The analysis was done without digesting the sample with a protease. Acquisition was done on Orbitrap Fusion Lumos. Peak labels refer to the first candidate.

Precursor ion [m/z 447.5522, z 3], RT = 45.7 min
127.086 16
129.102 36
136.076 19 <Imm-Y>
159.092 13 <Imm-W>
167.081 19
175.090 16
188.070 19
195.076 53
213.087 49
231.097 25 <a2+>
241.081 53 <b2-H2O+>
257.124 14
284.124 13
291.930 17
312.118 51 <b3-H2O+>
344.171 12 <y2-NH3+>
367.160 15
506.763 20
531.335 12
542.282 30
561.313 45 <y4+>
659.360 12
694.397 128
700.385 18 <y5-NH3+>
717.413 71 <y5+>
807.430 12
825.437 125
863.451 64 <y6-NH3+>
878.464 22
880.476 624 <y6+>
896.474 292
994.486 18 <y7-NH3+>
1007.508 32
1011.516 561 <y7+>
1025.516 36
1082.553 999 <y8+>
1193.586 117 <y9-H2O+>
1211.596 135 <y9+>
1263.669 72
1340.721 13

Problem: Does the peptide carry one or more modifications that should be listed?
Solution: The answer is no.

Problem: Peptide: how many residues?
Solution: 10 residues.

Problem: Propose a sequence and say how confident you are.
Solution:
1. EEAMYRSIRW	99%

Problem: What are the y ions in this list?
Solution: y4, y5, y6, y7, y8 and y9.

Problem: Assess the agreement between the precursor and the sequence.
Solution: m/z (calc) = 447.5520; error = +0.3 ppm.

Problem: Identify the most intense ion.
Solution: It is y8+ at m/z 1082.553: the last 8 residues (AMYRSIRW), charge 1+.